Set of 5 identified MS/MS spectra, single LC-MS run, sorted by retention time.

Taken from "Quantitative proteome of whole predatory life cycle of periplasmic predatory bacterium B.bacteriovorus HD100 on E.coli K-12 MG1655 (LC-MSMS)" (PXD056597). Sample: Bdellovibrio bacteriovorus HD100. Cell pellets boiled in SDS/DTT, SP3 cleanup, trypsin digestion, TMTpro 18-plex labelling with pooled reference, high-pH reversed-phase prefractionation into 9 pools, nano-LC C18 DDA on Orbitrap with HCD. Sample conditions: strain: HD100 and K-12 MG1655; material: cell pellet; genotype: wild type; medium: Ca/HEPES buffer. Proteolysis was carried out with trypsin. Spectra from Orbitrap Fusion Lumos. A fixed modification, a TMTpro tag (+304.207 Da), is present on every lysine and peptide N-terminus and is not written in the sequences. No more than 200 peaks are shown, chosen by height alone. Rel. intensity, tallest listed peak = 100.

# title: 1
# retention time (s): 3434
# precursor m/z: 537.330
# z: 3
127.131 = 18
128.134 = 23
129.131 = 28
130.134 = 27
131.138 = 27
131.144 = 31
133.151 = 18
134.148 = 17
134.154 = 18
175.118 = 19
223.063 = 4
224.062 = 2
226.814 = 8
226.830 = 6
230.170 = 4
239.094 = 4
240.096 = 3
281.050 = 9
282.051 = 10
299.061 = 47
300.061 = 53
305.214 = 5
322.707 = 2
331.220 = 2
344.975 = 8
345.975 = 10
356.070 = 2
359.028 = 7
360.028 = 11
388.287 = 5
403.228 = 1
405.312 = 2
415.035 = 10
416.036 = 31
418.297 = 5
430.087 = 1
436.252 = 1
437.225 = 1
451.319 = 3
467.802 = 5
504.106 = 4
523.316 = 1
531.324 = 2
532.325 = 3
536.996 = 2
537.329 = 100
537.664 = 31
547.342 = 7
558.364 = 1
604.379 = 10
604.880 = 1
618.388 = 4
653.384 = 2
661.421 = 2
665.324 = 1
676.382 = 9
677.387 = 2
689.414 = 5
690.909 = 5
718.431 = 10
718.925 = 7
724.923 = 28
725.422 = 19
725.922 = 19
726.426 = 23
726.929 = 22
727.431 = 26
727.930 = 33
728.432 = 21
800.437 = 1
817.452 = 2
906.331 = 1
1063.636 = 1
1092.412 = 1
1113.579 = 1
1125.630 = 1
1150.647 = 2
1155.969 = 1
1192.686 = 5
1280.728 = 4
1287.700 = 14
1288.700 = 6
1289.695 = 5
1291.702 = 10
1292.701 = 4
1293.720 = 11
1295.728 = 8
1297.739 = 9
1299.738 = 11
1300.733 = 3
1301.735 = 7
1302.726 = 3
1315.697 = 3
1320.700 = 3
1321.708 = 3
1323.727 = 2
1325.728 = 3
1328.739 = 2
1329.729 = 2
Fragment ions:
y(1)	175.118
y(3)	403.228
y(5)²⁺	467.802
y(6)	1063.636
y(6)²⁺	532.325
y(7)	1192.686
b(1)	418.297
b(2)	547.342
b(3)	676.382
b(5)²⁺	604.379
b(7)²⁺	718.431
y(6)-H2O²⁺	523.316
precursor-H2O³⁺	531.324
precursor³⁺	537.329
tag ion	305.214
reporter	127.131
reporter	128.134
reporter	129.131
reporter	130.134
reporter	131.138
reporter	131.144
reporter	133.151
reporter	134.148
reporter	134.154
precursor³⁺ isotope	537.664
b(5)²⁺ isotope	604.880
b(3) isotope	677.387
Candidate: LEEVKLDR [90%]
Calculated mass: 1608.9696 Da
From protein: DNA repair protein RadA (radA, Q6MJQ7)
Residues: 70-77
Residues the ladder does not order: V4-K5, L6-D7

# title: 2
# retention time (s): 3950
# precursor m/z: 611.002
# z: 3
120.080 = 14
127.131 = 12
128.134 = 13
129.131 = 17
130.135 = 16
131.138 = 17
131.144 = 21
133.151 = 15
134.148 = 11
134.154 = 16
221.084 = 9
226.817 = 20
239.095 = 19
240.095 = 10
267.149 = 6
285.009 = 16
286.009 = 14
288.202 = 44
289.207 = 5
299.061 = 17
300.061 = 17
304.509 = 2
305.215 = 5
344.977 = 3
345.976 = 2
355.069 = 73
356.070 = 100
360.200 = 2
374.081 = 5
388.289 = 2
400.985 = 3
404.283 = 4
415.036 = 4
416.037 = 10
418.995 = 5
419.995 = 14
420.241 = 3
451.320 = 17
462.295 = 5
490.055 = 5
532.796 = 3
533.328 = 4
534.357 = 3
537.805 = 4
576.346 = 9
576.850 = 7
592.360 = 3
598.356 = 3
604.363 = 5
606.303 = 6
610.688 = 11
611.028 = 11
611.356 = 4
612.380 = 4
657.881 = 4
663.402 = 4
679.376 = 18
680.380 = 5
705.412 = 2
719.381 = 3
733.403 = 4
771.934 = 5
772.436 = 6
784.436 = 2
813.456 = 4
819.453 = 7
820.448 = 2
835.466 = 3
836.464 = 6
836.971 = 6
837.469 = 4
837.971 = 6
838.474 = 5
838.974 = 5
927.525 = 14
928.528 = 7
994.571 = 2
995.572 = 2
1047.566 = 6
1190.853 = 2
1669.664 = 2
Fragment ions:
y(1)	451.320
y(2)	598.356
y(3)	784.436
b(1)	420.241
b(2)	533.328
b(3)	604.363
b(4)	705.412
b(5)	819.453
b(7)	1047.566
y(2)-CH4SO	534.357
tag ion	305.215
reporter	127.131
reporter	128.134
reporter	129.131
reporter	130.135
reporter	131.138
reporter	131.144
reporter	133.151
reporter	134.148
reporter	134.154
Candidate: DIATNVEWM[+15.9949]K [90%]
Calculated mass: 1829.9843 Da
From protein: Peptidoglycan-associated lipoprotein (pal, Q6MQ51)
Residues: 80-89
Residues the ladder does not order: V6-E7

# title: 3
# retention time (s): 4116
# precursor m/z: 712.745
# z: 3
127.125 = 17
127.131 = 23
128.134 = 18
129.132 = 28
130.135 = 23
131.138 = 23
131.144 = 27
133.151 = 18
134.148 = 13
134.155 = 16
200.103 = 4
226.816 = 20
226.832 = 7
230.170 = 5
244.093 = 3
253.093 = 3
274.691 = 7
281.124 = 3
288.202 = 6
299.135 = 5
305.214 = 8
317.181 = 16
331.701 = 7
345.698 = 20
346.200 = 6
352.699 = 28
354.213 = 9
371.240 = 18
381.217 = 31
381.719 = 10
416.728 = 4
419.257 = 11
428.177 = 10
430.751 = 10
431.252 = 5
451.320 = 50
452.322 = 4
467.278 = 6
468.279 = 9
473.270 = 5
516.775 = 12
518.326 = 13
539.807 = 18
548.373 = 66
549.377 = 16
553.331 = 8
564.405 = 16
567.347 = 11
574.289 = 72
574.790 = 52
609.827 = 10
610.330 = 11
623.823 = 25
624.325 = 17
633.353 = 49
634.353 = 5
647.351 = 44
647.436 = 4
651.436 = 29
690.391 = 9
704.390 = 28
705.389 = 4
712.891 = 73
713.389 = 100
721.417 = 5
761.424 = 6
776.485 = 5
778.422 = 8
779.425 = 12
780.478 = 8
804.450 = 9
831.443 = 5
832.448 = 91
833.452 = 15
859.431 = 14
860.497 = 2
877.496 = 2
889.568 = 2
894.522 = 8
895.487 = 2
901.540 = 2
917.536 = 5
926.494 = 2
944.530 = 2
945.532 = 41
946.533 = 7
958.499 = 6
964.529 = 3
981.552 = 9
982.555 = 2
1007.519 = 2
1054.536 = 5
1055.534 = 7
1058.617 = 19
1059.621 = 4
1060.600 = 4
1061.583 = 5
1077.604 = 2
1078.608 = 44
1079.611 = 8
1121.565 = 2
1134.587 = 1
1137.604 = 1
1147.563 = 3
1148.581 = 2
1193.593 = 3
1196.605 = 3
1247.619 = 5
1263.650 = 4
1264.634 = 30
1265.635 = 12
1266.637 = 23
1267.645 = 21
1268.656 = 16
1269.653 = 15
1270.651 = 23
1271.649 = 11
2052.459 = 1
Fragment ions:
y(1)	451.320
y(2)	564.405
y(3)	651.436
y(4)	780.478
y(5)	894.522
y(6)	981.552
y(7)	1078.608
y(7)²⁺	539.807
b(1)	419.257
b(2)	518.326
b(3)	633.353
b(4)	704.390
b(5)	832.448
b(6)	945.532
b(7)	1058.617
y(5)-NH3	877.496
y(6)-NH3	964.529
y(7)-H2O	1060.600
y(7)-NH3	1061.583
a(5)	804.450
a(6)	917.536
int(PSN-H2O)	281.124
int(PSN)	299.135
int(PSNE)	428.177
tag ion	305.214
reporter	127.125
reporter	127.131
reporter	128.134
reporter	129.132
reporter	130.135
reporter	131.138
reporter	131.144
reporter	133.151
reporter	134.148
reporter	134.155
y(1) isotope	452.322
b(3) isotope	634.353
b(4) isotope	705.389
b(5) isotope	833.452
b(6) isotope	946.533
y(6) isotope	982.555
b(7) isotope	1059.621
y(7) isotope	1079.611
Candidate: NVDAQLLPSNESLK [99%]
Calculated mass: 2135.2083 Da
From protein: 2,3-bisphosphoglycerate-dependent phosphoglycerate mutase (gpmA, Q6MJP3)
Residues: 140-153
Residues the ladder does not order: none
Likely interfering peptide: YVPDFEPVR (2+, m/z 713.39): y(3) 371.240, b(2) 567.347, y(5) 647.351, b(4) 779.425, y(7) 859.431, b(5) 926.494, y(8) 958.499, b(6) 1055.534

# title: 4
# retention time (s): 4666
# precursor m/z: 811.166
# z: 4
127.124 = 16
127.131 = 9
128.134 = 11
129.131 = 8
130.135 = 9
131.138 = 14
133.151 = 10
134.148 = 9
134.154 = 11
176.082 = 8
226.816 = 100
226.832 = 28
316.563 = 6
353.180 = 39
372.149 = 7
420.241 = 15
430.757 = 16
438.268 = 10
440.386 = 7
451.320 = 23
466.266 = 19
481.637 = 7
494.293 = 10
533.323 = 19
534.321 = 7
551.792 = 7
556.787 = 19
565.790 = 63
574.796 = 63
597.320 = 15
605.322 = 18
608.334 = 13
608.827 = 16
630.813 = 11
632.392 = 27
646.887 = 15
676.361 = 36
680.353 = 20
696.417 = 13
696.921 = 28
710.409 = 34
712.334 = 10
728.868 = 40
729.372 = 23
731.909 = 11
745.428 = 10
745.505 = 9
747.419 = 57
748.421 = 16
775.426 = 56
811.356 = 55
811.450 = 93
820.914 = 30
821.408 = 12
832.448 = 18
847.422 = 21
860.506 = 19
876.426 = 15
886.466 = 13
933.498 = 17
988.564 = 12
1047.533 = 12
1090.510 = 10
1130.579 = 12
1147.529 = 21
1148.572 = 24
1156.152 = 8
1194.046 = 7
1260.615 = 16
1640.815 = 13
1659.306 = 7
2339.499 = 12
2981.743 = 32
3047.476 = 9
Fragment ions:
y(7)	847.422
y(9)	1090.510
y(10)	1147.529
y(11)	1260.615
y(11)²⁺	630.813
y(12)²⁺	680.353
y(13)²⁺	728.868
y(15)	1640.815
y(15)²⁺	820.914
b(2)	533.323
b(3)	632.392
b(4)	747.419
b(5)	860.506
b(6)	988.564
y(16)-H2O²⁺	876.426
int(QEN)	372.149
reporter	127.124
reporter	127.131
reporter	128.134
reporter	129.131
reporter	130.135
reporter	131.138
reporter	133.151
reporter	134.148
reporter	134.154
y(13)²⁺ isotope	729.372
b(4) isotope	748.421
Candidate: EVVDLQENQIEPSPVLGNEHAMSFVR [90%]
Calculated mass: 3240.6410 Da
From protein: Response regulator (B9G79_02140, A0A1Z3N4Y8)
Residues: 101-126
Residues the ladder does not order: E1-V2, E7-E11, P12-S13, N18-E19, H20-R26

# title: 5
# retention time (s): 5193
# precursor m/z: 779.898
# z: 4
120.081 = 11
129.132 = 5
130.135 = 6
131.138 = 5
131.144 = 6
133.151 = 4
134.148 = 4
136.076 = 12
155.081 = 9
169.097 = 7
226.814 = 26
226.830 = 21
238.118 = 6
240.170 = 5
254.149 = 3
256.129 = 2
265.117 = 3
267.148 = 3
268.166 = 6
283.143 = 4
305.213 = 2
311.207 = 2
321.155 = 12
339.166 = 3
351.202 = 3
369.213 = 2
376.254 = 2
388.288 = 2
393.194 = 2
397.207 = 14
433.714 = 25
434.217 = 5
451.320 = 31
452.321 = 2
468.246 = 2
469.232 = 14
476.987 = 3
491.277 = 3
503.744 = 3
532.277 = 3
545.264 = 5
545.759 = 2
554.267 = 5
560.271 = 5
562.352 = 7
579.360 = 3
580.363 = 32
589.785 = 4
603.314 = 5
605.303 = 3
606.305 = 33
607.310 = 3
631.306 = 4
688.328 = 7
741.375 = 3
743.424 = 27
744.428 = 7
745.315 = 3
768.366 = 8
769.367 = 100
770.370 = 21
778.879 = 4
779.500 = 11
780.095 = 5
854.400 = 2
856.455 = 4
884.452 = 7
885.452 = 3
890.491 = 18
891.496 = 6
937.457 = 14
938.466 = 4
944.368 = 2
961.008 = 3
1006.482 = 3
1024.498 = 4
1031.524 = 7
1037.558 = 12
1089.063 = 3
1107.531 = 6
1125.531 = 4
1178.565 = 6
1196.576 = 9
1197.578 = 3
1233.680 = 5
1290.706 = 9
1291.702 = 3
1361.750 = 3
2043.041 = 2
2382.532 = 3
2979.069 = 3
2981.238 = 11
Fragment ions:
y(1)	451.320
y(2)	580.363
y(3)	743.424
y(4)	890.491
y(5)	1037.558
y(7)	1233.680
y(8)	1290.706
y(9)	1361.750
y(14)²⁺	961.008
b(1)	376.254
b(2)	491.277
b(3)	606.305
b(4)	769.367
b(6)	937.457
b(7)	1024.498
b(8)	1125.531
b(9)	1196.576
y(2)-H2O	562.352
b(7)-H2O	1006.482
b(8)-H2O	1107.531
b(9)-H2O	1178.565
a(4)	741.375
int(PG)	155.081
int(PA)	169.097
int(PAS-H2O)	238.118
int(GPV)	254.149
int(PAS)	256.129
int(PGI)	268.166
int(PGIE)	397.207
int(PGIEY)	560.271
int(PGIEYA)	631.306
F immonium	120.081
Y immonium	136.076
tag ion	305.213
reporter	129.132
reporter	130.135
reporter	131.138
reporter	131.144
reporter	133.151
reporter	134.148
y(1) isotope	452.321
b(3) isotope	607.310
y(3) isotope	744.428
b(4) isotope	770.370
y(4) isotope	891.496
b(6) isotope	938.466
b(9) isotope	1197.578
y(8) isotope	1291.702
Candidate: ADDYPASTAPGIEYAGPVFFYEK [99%]
Calculated mass: 3115.5676 Da
From protein: Uncharacterized protein (Bd0485, Q6MQI1)
Residues: 270-292
Residues the ladder does not order: P5-A6, P10-Y14, P17-V18